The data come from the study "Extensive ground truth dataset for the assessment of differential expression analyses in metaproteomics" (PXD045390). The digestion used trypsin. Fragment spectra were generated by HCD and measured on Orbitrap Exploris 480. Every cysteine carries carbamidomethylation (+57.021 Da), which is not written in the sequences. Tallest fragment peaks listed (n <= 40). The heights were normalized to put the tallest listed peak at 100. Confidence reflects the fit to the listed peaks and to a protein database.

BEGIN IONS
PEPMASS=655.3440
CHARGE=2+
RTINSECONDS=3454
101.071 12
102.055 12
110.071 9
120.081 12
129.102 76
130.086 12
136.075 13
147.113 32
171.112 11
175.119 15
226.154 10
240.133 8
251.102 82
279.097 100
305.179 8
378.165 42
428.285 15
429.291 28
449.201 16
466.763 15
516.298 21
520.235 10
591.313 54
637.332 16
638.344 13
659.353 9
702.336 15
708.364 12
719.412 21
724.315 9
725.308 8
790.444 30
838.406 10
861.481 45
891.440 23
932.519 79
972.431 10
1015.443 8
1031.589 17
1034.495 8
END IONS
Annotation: 102.055 E immonium; 120.081 F immonium; 129.102 y1-H2O; 130.086 y1-NH3; 136.075 Y immonium; 147.113 y1; 171.112 internal VA; 226.154 internal KP; 251.102 a2; 279.097 b2; 378.165 b3; 449.201 b4; 466.763 y9++; 516.298 y10++; 520.235 b5; 591.313 y5; 719.412 y6; 790.444 y7; 861.481 y8; 932.519 y9; 1031.589 y10
Top hit: DYVAAAKPAFEK (prob. 99%)
PTMs: none | Precursor error: +1.6 ppm | Share of listed intensity explained: 75% | Bonds covered: 7 of 11 | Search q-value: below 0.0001 | Measured neutral mass: 1308.673 Da | Order not fixed by the main ion series: D1-Y2, P8-E11